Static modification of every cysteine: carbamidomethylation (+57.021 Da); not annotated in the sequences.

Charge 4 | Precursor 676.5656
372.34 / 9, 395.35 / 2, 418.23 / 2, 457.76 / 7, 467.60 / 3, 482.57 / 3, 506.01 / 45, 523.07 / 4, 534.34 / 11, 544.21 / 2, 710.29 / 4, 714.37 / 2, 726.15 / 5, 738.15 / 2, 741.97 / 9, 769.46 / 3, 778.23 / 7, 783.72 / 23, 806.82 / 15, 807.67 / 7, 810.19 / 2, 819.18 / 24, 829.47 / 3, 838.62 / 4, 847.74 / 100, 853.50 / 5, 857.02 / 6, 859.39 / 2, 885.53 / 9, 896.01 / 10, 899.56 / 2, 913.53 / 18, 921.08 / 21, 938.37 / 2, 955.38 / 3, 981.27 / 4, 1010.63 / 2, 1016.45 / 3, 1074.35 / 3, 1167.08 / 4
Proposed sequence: GAP[Oxidation]GDRGEP[Oxidation]GPP[Oxidation]GPAGFAGPP[Oxidation]GADGQPGAK [0.25]; else none of these [0.75]
Observed mass: 2702.233 Da
Identified fragments:
913.53 → y10+
1010.63 → y11+
506.01 → y11++
534.34 → y12++
783.72 → b17++
819.18 → b18++
847.74 → b19++
896.01 → b20++
1016.45 → b23++
372.34 → y4+ or y8++

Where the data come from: Species of origin: Homo sapiens. Recorded for this sample: material: fimbria; clinical group: healthy; extract: ECM-enriched fraction. The protease used was trypsin. MS/MS acquired on Q Exactive. Low-resolution MS/MS; allow 0.5 m/z on fragment masses.